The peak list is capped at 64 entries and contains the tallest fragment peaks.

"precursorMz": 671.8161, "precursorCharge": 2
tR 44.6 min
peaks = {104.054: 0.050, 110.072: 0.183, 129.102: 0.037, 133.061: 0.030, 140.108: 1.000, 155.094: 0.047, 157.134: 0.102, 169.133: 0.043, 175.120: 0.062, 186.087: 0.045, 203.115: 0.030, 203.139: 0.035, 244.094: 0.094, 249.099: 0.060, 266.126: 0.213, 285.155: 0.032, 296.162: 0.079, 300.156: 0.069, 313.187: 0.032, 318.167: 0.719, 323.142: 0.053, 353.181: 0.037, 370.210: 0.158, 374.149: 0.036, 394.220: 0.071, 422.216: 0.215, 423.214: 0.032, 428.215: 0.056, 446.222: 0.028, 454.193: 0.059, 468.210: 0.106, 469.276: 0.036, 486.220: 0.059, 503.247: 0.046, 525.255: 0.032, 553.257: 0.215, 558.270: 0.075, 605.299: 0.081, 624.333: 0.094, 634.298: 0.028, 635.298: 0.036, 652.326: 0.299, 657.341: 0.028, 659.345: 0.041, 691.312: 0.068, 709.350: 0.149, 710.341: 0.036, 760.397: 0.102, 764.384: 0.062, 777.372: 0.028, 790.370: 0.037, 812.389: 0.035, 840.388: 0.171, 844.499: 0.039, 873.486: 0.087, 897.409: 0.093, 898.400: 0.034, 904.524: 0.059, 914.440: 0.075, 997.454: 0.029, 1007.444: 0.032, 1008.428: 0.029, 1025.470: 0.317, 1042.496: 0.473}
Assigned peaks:
* 318.167 = y_2
* 446.222 = y_3
* 503.247 = y_4
* 691.312 = y_6
* 266.126 = b_2
* 422.216 = b_4
* 553.257 = b_5
* 652.326 = b_6
* 709.350 = b_7
* 840.388 = b_8
* 897.409 = b_9
* 1025.470 = b_10
* 605.299 = b_11^2+
* 300.156 = y_2-H2O
* 428.215 = y_3-H2O
* 486.220 = y_4-NH3
* 249.099 = b_2-NH3
* 635.298 = b_6-NH3
* 394.220 = a_4
* 624.333 = a_6
* 812.389 = a_8
* 186.087 = internal-QG
* 285.155 = internal-QGV
* 313.187 = internal-QK[Propionyl]
* 370.210 = internal-GQK[Propionyl]
* 374.149 = internal-GMGQ
* 104.054 = imm. M
* 110.072 = imm. H
Candidates, best first:
1) HQGVMVGMGQK[Propionyl]D (confidence 0.90)
Formula: C55H91N17O18S2
Calculated mass: 1341.6169 Da
Cleavages seen: 9 of 11
Cleavage: one end was not made by the enzyme
Order not shown by the fragments: H1-Q2, G3-V4

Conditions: Species sampled: Homo sapiens. Experimental condition: strain: U2OS; material: cells (histone gel bands from total extract). Digested with trypsin. MS instrument: Q Exactive HF | fragmentation: HCD.